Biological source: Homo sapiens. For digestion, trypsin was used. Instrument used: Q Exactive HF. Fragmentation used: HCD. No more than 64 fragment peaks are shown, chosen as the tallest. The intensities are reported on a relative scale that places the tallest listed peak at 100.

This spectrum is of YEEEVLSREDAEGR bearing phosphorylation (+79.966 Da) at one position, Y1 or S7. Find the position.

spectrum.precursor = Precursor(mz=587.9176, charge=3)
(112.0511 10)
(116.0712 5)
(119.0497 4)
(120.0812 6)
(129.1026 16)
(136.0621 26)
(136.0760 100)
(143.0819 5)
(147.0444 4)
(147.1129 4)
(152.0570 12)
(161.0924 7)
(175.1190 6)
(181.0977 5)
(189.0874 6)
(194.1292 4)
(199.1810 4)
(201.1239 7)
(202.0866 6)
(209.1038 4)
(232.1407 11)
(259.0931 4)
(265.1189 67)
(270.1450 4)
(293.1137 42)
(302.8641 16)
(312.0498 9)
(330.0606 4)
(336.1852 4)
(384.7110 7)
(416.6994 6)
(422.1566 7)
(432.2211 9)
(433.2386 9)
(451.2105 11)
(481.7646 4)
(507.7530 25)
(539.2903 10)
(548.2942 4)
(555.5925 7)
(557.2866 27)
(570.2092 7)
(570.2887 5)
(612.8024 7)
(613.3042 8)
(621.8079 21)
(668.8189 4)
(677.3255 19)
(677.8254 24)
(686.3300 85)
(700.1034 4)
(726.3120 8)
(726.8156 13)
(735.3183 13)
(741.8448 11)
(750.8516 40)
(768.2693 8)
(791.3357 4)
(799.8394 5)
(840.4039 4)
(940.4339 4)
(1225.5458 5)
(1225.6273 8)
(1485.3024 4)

S7 carries the modification: YEEEVLS[Phospho]REDAEGR. Take b2+ at 293.1137, b3+ at 422.1566 and y12++ at 735.3183: this evidence fits S7 and not Y1.

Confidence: 0.99
Annotated peaks: 136.0760 Y immonium; 175.1190 y1+; 181.0977 y3++; 232.1407 y2+; 259.0931 internal EE; 265.1189 a2+; 293.1137 b2+; 416.6994 y7++; 422.1566 b3+; 432.2211 y4+; 451.2105 y8-H3PO4++; 507.7530 y9-H3PO4++; 557.2866 y10-H3PO4++; 621.8079 y11-H3PO4++; 686.3300 y12-H3PO4++; 726.3120 y12-H2O++; 726.8156 y12-H2O++ 13C; 735.3183 y12++; 750.8516 y13-H3PO4++; 799.8394 y13++